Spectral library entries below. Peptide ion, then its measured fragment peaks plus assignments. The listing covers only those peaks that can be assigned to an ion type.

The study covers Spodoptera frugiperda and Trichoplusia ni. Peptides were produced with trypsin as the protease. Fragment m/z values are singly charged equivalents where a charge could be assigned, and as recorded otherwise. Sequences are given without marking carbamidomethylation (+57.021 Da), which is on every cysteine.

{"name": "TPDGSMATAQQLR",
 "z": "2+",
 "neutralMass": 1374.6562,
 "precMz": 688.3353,
 "peak_list": [[1177.5625, 999, "y11"], [787.4459, 922, "y7"], [1062.5293, 701, "y10"], [716.4044, 622, "y6"], [918.4821, 606, "y8"], [615.3610, 302, "y5"], [637.8057, 302, "y12(2+)"], [1005.5115, 221, "y9"], [171.1128, 200, "a2"], [213.0869, 172, "internal PD"], [628.8073, 168, "y12-18(2+)"], [270.1093, 103, "internal PDG"], [314.1364, 78, "b3"], [175.1196, 65, "y1"], [357.1426, 64, "internal PDGS"], [679.3262, 54, "prec-18(2+)"], [199.1072, 50, "b2"], [371.1543, 46, "b4"]]}
Posterior probability: 0.99

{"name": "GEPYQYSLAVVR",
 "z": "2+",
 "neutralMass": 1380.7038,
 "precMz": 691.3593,
 "peak_list": [[935.5339, 999, "y8"], [807.4741, 910, "y7"], [1098.5951, 571, "y9"], [1195.6539, 506, "y10"], [233.1284, 430, "internal PY-28"], [644.4116, 414, "y6"], [261.1236, 230, "internal PY"], [389.1821, 224, "internal PYQ"], [918.4976, 100, "y8-17"], [159.0767, 95, "a2"], [444.2922, 87, "y4"], [175.1191, 73, "y1"], [557.3808, 71, "y5"], [292.1287, 64, "internal YQ"], [187.0711, 63, "b2"], [136.0756, 56, "imm(Y)"], [373.2563, 55, "y3"], [274.1882, 52, "y2"], [1081.5714, 31, "y9-17"], [257.1621, 23, "y2-17"], [459.7589, 22, "y8-17(2+)"], [284.1240, 22, "b3"], [589.8135, 21, "y10-17(2+)"], [790.4391, 21, "y7-17"], [459.2640, 20, "y8-18(2+)"], [171.1121, 20, "internal AV"]]}
Posterior probability: 0.99

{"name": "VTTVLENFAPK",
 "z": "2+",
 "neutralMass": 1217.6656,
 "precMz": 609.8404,
 "peak_list": [[818.4406, 999, "y7"], [1018.5578, 681, "y9"], [705.3561, 471, "y6"], [917.5106, 351, "y8"], [173.1286, 321, "a2"], [284.1600, 269, "b3-18"], [201.1234, 253, "b2"], [244.1656, 236, "y2"], [1119.6031, 166, "y10"], [576.3155, 97, "y5"], [183.1131, 96, "b2-18"], [315.2028, 79, "y3"], [383.2255, 60, "b4-18"], [147.1128, 48, "y1"], [302.1710, 42, "b3"], [687.3506, 40, "y6-18"], [600.8316, 23, "prec-18(2+)"]]}
Posterior probability: 0.99